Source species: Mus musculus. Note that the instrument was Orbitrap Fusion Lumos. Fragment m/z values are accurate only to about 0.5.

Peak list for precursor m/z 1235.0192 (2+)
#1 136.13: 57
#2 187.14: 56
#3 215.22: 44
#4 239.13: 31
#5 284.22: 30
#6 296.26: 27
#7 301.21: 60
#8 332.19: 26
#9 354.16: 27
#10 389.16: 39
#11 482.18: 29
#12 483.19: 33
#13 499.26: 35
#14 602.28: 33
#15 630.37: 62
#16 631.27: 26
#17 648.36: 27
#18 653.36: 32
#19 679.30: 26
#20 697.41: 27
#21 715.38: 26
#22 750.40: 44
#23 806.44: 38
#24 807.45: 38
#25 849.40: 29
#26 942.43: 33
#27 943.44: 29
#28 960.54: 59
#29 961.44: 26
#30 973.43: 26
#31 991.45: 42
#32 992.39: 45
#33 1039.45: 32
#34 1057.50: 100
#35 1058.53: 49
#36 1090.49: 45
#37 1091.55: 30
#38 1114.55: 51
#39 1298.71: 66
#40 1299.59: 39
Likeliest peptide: no reliable match
Measured neutral mass: 2468.024 Da